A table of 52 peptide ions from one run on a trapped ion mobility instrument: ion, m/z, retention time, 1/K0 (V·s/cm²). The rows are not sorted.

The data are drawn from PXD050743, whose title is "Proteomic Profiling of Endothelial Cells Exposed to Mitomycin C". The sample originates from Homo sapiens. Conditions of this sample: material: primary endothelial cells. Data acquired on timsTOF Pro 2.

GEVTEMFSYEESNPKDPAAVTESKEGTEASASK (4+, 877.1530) RT 29.2 min; 1/K0 = 1.023
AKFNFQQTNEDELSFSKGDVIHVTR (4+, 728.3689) RT 35.1 min; 1/K0 = 0.952
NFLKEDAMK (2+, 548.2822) RT 15.3 min; 1/K0 = 0.897
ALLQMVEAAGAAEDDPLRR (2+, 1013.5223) RT 48.3 min; 1/K0 = 1.218
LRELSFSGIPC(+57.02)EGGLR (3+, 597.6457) RT 38.1 min; 1/K0 = 0.825
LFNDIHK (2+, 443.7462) RT 13.2 min; 1/K0 = 0.788
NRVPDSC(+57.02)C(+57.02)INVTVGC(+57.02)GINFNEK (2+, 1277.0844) RT 35.7 min; 1/K0 = 1.269
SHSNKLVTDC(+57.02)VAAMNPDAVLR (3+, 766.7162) RT 34.5 min; 1/K0 = 0.914
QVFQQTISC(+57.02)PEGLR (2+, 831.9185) RT 29.3 min; 1/K0 = 1.046
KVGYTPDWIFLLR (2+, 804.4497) RT 57.4 min; 1/K0 = 1.042
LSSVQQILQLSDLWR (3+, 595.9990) RT 61.7 min; 1/K0 = 0.830
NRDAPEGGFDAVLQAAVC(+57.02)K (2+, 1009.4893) RT 42.6 min; 1/K0 = 1.177
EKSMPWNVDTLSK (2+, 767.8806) RT 29.3 min; 1/K0 = 0.989
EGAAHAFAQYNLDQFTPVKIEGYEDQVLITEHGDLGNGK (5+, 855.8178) RT 53.5 min; 1/K0 = 1.046
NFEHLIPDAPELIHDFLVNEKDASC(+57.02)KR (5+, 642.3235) RT 58.7 min; 1/K0 = 0.869
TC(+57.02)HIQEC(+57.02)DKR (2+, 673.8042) RT 5.5 min; 1/K0 = 0.941
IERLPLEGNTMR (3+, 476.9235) RT 23.3 min; 1/K0 = 0.780
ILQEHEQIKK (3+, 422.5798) RT 7.4 min; 1/K0 = 0.715
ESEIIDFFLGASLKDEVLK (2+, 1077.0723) RT 61.7 min; 1/K0 = 1.273
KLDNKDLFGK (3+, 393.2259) RT 13.8 min; 1/K0 = 0.729
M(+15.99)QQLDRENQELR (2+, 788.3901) RT 11.5 min; 1/K0 = 1.022
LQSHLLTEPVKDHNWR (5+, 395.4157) RT 19.7 min; 1/K0 = 0.745
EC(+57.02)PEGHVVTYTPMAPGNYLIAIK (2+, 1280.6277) RT 50.0 min; 1/K0 = 1.393
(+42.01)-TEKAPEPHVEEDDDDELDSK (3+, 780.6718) RT 16.8 min; 1/K0 = 0.910
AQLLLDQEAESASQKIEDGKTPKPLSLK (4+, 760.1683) RT 39.4 min; 1/K0 = 1.013
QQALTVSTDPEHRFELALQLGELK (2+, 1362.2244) RT 52.1 min; 1/K0 = 1.373
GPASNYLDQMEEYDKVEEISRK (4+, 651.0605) RT 37.2 min; 1/K0 = 0.842
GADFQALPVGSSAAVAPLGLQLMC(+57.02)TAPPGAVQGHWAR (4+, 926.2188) RT 59.6 min; 1/K0 = 1.145
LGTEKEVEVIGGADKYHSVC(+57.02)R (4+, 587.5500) RT 19.3 min; 1/K0 = 0.903
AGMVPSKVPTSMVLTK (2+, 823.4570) RT 32.5 min; 1/K0 = 1.085
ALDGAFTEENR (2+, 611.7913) RT 17.8 min; 1/K0 = 0.906
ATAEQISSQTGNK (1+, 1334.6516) RT 7.8 min; 1/K0 = 1.551
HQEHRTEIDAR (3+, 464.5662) RT 5.5 min; 1/K0 = 0.812
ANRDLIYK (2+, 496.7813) RT 10.4 min; 1/K0 = 0.847
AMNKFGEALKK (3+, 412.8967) RT 11.1 min; 1/K0 = 0.710
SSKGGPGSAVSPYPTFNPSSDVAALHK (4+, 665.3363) RT 33.1 min; 1/K0 = 0.932
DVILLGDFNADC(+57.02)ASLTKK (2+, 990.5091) RT 47.9 min; 1/K0 = 1.246
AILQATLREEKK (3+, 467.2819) RT 13.8 min; 1/K0 = 0.744
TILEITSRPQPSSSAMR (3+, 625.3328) RT 25.8 min; 1/K0 = 0.836
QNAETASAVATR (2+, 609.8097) RT 8.2 min; 1/K0 = 0.900
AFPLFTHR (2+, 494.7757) RT 28.8 min; 1/K0 = 0.833
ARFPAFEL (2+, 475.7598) RT 47.2 min; 1/K0 = 0.818
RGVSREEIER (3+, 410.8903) RT 6.7 min; 1/K0 = 0.757
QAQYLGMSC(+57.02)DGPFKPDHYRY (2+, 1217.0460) RT 31.8 min; 1/K0 = 1.239
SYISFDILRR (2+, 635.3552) RT 42.5 min; 1/K0 = 0.933
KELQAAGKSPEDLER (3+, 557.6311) RT 10.6 min; 1/K0 = 0.844
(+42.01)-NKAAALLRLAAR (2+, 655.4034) RT 20.9 min; 1/K0 = 1.014
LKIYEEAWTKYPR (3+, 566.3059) RT 27.9 min; 1/K0 = 0.864
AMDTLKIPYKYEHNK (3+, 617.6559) RT 20.0 min; 1/K0 = 0.891
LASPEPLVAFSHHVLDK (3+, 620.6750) RT 43.7 min; 1/K0 = 0.927
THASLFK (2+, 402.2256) RT 10.2 min; 1/K0 = 0.764
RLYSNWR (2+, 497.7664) RT 12.3 min; 1/K0 = 0.845